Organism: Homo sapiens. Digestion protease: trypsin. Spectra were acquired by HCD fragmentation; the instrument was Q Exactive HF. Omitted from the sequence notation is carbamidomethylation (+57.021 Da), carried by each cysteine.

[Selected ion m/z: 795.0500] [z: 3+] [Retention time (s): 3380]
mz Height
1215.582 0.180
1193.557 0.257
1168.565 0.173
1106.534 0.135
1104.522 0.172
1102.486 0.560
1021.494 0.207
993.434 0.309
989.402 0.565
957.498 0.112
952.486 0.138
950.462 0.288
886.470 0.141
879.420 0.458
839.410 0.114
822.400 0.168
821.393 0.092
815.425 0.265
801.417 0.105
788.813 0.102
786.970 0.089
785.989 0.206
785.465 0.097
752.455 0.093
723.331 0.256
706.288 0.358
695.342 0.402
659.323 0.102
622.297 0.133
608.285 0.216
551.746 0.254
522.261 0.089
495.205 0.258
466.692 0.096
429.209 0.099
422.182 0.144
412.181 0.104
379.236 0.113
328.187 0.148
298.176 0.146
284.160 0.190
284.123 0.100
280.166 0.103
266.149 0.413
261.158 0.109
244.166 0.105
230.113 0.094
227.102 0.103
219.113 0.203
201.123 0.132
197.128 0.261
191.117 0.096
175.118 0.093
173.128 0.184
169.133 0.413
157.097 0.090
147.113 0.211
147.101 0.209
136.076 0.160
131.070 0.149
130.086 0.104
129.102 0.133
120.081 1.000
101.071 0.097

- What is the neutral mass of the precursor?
  By the relation M = (m/z − 1.00728) × 3, M is 2382.128 Da.

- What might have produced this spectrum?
  PVCSFDPEGLIFAAGVNSEM[+15.9949]VK
Confidence: 0.98

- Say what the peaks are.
  imm F (120.081) | b9 (989.402) | b10 (1102.486) | y8 (879.420) | a2 (169.133) | b6 (706.288) | y9 (950.462) | y8-CH4SO (815.425) | b2 (197.128) | y6 (723.331) | y1 (147.113) | y10 (1021.494) | internal-FA (219.113) | b11 (1215.582) | y11 (1168.565) | y7 (822.400) | y1-H2O (129.102) | y10-CH4SO (957.498) | internal-IF (261.158) | y1-NH3 (130.086) | internal-PE (227.102) | internal-PEG (284.123) | internal-FA-CO (191.117) | internal-GV (157.097) | y4 (522.261)

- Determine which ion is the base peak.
  Ion imm F is the peak at m/z 120.081: the immonium ion of phenylalanine.